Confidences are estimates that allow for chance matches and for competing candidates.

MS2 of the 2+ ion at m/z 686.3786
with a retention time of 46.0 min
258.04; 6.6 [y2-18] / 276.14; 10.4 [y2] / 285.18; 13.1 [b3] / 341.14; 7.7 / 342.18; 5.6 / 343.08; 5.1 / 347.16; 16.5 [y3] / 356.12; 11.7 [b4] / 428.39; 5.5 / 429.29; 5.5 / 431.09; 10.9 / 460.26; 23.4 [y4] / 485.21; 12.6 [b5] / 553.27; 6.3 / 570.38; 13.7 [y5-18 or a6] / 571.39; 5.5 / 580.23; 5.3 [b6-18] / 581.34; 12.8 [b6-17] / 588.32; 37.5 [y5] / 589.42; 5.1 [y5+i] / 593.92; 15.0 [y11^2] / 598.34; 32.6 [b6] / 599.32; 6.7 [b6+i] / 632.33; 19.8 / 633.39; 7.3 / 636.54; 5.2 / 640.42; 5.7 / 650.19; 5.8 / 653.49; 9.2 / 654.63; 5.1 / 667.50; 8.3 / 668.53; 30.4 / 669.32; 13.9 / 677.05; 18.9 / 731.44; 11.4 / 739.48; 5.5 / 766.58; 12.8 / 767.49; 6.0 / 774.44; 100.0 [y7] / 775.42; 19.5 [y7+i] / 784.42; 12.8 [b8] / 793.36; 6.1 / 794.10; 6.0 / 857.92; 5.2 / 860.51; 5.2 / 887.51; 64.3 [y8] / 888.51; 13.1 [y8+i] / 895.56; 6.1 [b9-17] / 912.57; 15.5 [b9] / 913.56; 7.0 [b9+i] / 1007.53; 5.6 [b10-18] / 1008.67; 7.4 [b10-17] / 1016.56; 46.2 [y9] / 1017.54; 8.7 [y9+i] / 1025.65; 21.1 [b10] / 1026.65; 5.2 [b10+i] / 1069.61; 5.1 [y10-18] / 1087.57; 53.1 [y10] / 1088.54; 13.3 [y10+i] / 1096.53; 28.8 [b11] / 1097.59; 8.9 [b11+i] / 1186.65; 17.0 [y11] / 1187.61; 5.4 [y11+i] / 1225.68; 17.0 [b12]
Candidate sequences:
#1 GQVAELSVQIAEK	very strong, 99%
Modifications: none
Calculated monoisotopic mass: 1370.7405 Da
Precursor neutral mass: 1370.743 Da
Order not fixed by the main ion series: G1-Q2, S7-V8

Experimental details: Digestion was done with trypsin. Run on LTQ Orbitrap Velos, fragmented with CID. Fragment masses are of low resolution, good to about 0.5 m/z.